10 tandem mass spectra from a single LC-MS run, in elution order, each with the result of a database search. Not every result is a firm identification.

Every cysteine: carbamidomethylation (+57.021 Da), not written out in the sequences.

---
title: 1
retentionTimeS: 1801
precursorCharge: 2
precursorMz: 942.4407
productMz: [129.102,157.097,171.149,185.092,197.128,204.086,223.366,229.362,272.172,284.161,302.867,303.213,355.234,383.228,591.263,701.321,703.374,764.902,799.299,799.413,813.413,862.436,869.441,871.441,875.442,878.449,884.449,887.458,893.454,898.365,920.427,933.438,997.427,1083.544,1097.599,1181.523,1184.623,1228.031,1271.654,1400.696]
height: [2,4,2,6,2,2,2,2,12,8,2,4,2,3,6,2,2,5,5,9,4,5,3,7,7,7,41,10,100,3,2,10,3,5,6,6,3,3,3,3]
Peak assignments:
* 303.213 = y2
* 703.374 = y6
* 887.458 = y8
* 1097.599 = y10
* 1184.623 = y11
* 1271.654 = y12
* 1400.696 = y13
* 764.902 = y14++
* 997.427 = b9
* 1181.523 = b11
* 591.263 = b11++
* 129.102 = y1-H2O
* 869.441 = y8-H2O
* 799.413 = y15-H3PO4++
* 1083.544 = b11-H3PO4
* 893.454 = parent-H3PO4++
* 933.438 = parent-H2O++
* 157.097 = int(SP-CO)
* 185.092 = int(SP)
Possible peptides:
- TSS[Phospho]KESSPIPSPTSDRK (confidence 0.85)
- T[Phospho]SSKESSPIPSPTSDRK (confidence 0.10)

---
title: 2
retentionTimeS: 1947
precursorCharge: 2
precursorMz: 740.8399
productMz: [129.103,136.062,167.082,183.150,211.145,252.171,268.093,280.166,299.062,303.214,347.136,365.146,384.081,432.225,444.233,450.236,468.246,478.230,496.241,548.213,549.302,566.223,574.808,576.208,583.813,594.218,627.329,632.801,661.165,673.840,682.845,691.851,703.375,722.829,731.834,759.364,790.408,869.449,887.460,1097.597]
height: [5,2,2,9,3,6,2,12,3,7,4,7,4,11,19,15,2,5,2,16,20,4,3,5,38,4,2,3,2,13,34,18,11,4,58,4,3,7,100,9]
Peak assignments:
* 303.214 = y2
* 703.375 = y6
* 790.408 = y7
* 887.460 = y8
* 444.233 = y8++
* 1097.597 = y10
* 549.302 = y10++
* 632.801 = y11++
* 384.081 = b3
* 594.218 = b5
* 129.103 = y1-H2O
* 869.449 = y8-H2O
* 583.813 = y11-H3PO4++
* 627.329 = y12-H3PO4++
* 496.241 = b5-H3PO4
* 576.208 = b5-H2O
* 566.223 = a5
* 691.851 = parent-H3PO4++
* 731.834 = parent-H2O++
* 183.150 = int(PI-CO)
* 211.145 = int(PI)
Possible peptides:
- ESS[Phospho]PIPSPTSDRK (confidence 0.99)

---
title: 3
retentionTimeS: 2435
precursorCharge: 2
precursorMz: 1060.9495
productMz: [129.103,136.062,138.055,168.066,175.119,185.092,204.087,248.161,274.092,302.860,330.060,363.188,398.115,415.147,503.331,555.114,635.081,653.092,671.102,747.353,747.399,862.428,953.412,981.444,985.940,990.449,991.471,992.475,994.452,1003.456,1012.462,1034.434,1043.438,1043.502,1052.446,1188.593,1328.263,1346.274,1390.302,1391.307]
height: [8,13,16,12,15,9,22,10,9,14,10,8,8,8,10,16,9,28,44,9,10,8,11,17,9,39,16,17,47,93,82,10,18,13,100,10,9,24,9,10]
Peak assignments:
* 175.119 = y1
* 503.331 = y4
* 747.399 = y6
* 862.428 = y7
* 991.471 = y8
* 415.147 = b4-H2O
* 992.475 = y8 13C
Possible peptides:
- ESSES[Phospho]TNTTIEDEDTKVR (confidence 0.20)
- ESSESTNTT[Phospho]IEDEDTKVR (confidence 0.20)
- ESSESTNT[Phospho]TIEDEDTKVR (confidence 0.15)
- ESSEST[Phospho]NTTIEDEDTKVR (confidence 0.10)

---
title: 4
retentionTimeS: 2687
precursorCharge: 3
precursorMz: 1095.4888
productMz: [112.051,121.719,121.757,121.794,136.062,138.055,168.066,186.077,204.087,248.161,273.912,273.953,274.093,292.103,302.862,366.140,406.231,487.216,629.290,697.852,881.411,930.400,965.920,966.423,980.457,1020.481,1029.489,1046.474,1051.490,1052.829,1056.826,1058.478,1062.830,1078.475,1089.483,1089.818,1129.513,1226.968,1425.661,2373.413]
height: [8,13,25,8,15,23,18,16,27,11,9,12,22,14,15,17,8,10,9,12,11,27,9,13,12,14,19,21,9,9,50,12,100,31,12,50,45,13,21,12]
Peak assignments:
* 248.161 = y2
* 406.231 = y4
* 980.457 = y10
* 1051.490 = y11
* 930.400 = y18++
* 965.920 = y19++
* 1078.475 = y21++
* 487.216 = b5
* 629.290 = b7
* 1058.478 = b11
* 1129.513 = b12
* 1425.661 = b15
* 881.411 = y18-H3PO4++
* 1029.489 = y21-H3PO4++
* 1062.830 = parent-H3PO4+++
* 1089.483 = parent-H2O+++
* 1089.818 = parent-NH3+++
* 966.423 = y19++ 13C
Possible peptides:
- KGEGDAATEQAAPQAPASS[Phospho]EEKAGSAETESATK (confidence 0.45)
- KGEGDAATEQAAPQAPAS[Phospho]SEEKAGSAETESATK (confidence 0.40)

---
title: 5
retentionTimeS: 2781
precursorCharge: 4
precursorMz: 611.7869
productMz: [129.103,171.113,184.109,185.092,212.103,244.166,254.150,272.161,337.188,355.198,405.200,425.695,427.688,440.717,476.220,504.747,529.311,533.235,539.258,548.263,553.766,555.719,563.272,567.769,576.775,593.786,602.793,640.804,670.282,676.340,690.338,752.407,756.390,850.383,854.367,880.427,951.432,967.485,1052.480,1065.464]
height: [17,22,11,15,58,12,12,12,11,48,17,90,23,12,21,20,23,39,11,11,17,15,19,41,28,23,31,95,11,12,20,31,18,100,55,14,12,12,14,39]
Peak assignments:
* 244.166 = y2
* 670.282 = y6
* 854.367 = y8
* 427.688 = y8++
* 1065.464 = y10
* 533.235 = y10++
* 405.200 = b7++
* 880.427 = b8
* 440.717 = b8++
* 504.747 = b9++
* 548.263 = b10++
* 576.775 = b11++
* 640.804 = b13++
* 690.338 = b14++
* 563.272 = b17+++
* 129.103 = y1-H2O
* 756.390 = y8-H3PO4
* 967.485 = y10-H3PO4
* 539.258 = b10-H2O++
* 567.769 = b11-H2O++
* 184.109 = int(PN-CO)
* 185.092 = int(PS)
* 212.103 = int(PN)
* 254.150 = int(GVP)
* 272.161 = int(ASI)
Possible peptides:
- REHASIDAQSGAGVPNPSTSAS[Phospho]PK (confidence 0.70)
- REHASIDAQSGAGVPNPSTS[Phospho]ASPK (confidence 0.10)
- REHASIDAQSGAGVPNPST[Phospho]SASPK (confidence 0.05)

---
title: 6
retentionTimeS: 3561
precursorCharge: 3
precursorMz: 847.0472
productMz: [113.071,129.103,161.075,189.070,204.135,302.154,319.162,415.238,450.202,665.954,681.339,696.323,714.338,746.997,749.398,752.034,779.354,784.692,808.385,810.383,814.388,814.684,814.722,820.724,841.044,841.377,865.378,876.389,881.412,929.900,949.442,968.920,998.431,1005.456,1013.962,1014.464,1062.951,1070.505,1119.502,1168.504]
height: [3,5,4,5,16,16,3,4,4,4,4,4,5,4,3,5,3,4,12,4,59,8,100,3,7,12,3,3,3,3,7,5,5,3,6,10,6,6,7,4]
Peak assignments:
* 204.135 = y2
* 319.162 = y3
* 450.202 = y4
* 779.354 = y13++
* 865.378 = y15++
* 929.900 = y16++
* 998.431 = y17++
* 1062.951 = y18++
* 1119.502 = y19++
* 189.070 = b2
* 302.154 = b3
* 415.238 = b4
* 681.339 = b6
* 810.383 = b7
* 1168.504 = b20++
* 129.103 = y1-H2O
* 949.442 = y17-H3PO4++
* 1013.962 = y18-H3PO4++
* 1070.505 = y19-H3PO4++
* 696.323 = b13-H3PO4++
* 161.075 = a2
* 814.388 = parent-H3PO4+++
* 841.044 = parent-H2O+++
* 841.377 = parent-NH3+++
* 814.722 = parent-H3PO4+++ 13C
* 1014.464 = y18-H3PO4++ 13C
Possible peptides:
- GMIIEHEGDRPSS[Phospho]KTEIEMDGK (confidence 0.60)
- GMIIEHEGDRPS[Phospho]SKTEIEMDGK (confidence 0.35)
- GMIIEHEGDRPSSKT[Phospho]EIEMDGK (confidence 0.05)

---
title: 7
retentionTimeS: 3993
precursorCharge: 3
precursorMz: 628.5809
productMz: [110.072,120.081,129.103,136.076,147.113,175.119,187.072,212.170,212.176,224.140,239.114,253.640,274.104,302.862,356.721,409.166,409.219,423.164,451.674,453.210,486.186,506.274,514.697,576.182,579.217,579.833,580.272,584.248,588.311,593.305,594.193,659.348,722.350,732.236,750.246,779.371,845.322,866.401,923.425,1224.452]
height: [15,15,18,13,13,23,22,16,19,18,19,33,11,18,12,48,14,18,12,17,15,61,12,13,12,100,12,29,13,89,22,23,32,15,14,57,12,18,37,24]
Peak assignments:
* 175.119 = y1
* 409.219 = y3
* 506.274 = y4
* 253.640 = y4++
* 593.305 = y5
* 722.350 = y6
* 779.371 = y7
* 866.401 = y8
* 923.425 = y9
* 239.114 = b2
* 453.210 = y9-H2O++
* 576.182 = b5-H3PO4
* 750.246 = b7-H3PO4
* 187.072 = int(GE)
* 274.104 = int(SGE)
* 110.072 = immonium H
* 120.081 = immonium F
Possible peptides:
- THS[Phospho]TS[Phospho]SSLGSGESPFSR (confidence 0.20)
- THS[Phospho]TSS[Phospho]SLGSGESPFSR (confidence 0.20)
- THS[Phospho]TSSS[Phospho]LGSGESPFSR (confidence 0.15)
- THS[Phospho]T[Phospho]SSSLGSGESPFSR (confidence 0.10)

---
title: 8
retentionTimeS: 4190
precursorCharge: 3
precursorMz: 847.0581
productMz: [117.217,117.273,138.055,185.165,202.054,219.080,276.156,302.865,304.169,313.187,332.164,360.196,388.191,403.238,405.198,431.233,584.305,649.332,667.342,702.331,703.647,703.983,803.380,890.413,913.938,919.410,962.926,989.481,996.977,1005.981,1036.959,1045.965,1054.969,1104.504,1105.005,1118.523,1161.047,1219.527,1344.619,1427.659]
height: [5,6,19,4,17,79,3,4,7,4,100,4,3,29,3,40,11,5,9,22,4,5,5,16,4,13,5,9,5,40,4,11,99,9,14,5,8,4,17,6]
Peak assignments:
* 276.156 = y2
* 405.198 = y3
* 702.331 = y6
* 803.380 = y7
* 890.413 = y8
* 989.481 = y9
* 1118.523 = y10
* 1344.619 = y12
* 962.926 = y17++
* 1054.969 = y19++
* 1104.504 = y20++
* 1161.047 = y21++
* 219.080 = b2
* 332.164 = b3
* 431.233 = b4
* 1427.659 = y13-H3PO4
* 913.938 = y17-H3PO4++
* 1005.981 = y19-H3PO4++
* 1045.965 = y19-H2O++
* 304.169 = a3
* 403.238 = a4
* 313.187 = int(PSK)
* 360.196 = int(M[Oxidation]IV)
* 584.305 = int(PSSPSK)
* 1105.005 = y20++ 13C
Possible peptides:
- AM[Oxidation]IVPSSPSKT[Phospho]PEEVSTPAEEEK (confidence 0.80)
- AM[Oxidation]IVPSSPS[Phospho]KTPEEVSTPAEEEK (confidence 0.15)

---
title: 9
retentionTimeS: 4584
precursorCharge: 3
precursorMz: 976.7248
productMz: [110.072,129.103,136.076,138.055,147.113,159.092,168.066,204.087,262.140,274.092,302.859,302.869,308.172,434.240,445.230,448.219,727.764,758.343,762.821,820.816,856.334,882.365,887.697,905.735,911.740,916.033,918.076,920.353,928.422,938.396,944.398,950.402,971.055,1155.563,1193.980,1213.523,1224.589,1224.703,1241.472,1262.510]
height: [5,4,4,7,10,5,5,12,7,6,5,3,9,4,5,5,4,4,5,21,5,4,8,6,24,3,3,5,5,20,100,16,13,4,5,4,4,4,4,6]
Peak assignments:
* 147.113 = y1
* 262.140 = y2
* 448.219 = y3
* 308.172 = b3
* 445.230 = b4
* 950.402 = b9
* 129.103 = y1-H2O
* 971.055 = parent-NH3+++
* 110.072 = immonium H
* 136.076 = immonium Y
* 159.092 = immonium W
Possible peptides:
- IGHHSTSDDSS[Phospho]AYRS[Phospho]VDEVNYWDK (confidence 0.15)
- IGHHSTSDDS[Phospho]SAYRS[Phospho]VDEVNYWDK (confidence 0.15)
- IGHHSTSDDS[Phospho]S[Phospho]AYRSVDEVNYWDK (confidence 0.10)
- IGHHSTSDDSSAY[Phospho]RS[Phospho]VDEVNYWDK (confidence 0.05)

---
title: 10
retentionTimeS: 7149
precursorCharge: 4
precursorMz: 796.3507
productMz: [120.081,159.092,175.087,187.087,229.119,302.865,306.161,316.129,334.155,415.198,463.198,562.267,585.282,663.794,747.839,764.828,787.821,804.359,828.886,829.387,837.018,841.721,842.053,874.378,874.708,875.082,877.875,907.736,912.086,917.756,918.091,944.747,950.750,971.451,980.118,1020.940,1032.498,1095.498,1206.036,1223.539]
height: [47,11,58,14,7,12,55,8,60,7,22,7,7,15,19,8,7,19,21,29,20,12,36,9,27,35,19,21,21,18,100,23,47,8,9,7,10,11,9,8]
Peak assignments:
* 1032.498 = y9
* 585.282 = y10++
* 877.875 = y15++
* 874.378 = y23+++
* 334.155 = b2
* 463.198 = b3
* 562.267 = b4
* 828.886 = y15-H3PO4++
* 971.451 = y18-H3PO4++
* 306.161 = a2
* 415.198 = int(WEV)
* 120.081 = immonium F
* 159.092 = immonium W
* 829.387 = y15-H3PO4++ 13C
* 874.708 = y23+++ 13C
Possible peptides:
- FWEVISDEHGIDPTGS[Phospho]YHGDSDLQLER (confidence 0.55)
- FWEVISDEHGIDPT[Phospho]GSYHGDSDLQLER (confidence 0.30)

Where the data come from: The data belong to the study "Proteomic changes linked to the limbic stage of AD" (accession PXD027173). Sample origin: Homo sapiens. Sample conditions: material: brain tissue, entorhinal cortex; clinical group: Alzheimer's disease (Braak stage III-IV); extract: Fe(III)-IMAC phosphopeptide enrichment. Protease: trypsin. MS instrument: Q Exactive HF | fragmentation: HCD.